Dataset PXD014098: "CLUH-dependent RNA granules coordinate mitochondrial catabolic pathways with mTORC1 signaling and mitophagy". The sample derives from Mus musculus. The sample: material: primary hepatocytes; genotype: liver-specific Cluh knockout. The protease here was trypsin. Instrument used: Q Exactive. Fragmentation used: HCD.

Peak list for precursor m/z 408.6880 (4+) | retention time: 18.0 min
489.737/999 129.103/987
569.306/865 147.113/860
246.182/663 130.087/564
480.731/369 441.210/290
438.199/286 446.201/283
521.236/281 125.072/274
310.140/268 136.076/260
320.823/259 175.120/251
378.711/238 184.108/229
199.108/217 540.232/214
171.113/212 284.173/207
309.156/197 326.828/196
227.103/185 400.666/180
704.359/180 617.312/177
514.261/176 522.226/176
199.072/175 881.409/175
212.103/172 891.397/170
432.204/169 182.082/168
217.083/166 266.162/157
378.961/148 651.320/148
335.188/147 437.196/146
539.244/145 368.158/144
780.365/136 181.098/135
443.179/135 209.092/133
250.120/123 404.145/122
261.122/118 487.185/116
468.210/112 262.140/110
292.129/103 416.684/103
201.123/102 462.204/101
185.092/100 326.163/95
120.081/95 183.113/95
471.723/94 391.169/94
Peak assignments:
147.11: y1 +K
284.17: y2 +H
514.26: y4 +TE
651.32: y5 +H
326.16: y5^2
780.37: y6 +E
881.41: y7 +T
441.21: y7^2
489.74: y8^2 +P
326.83: y8^3
212.10: b2 +NP
309.16: b3 +P
438.20: b4 +E
539.24: b5 +T
129.10: y1-18
130.09: y1-17
266.16: y2-18
432.20: y7-18^2
480.73: y8-18^2
292.13: b3-17
521.24: b5-18
522.23: b5-17
184.11: a2
368.16: int TEH
443.18: int PETD
540.23: int PPETD
Peptide matches:
1. NPPETDPTEHTEHK, 99%
Mods: none
Precursor error: +0.3 ppm
Share of listed intensity explained: 51%
Bonds covered: 11 of 13
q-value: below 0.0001
From protein: Carboxylesterase 1C (Ces1c, P23953)
Residues the ladder does not order: N1-P2, T11-E12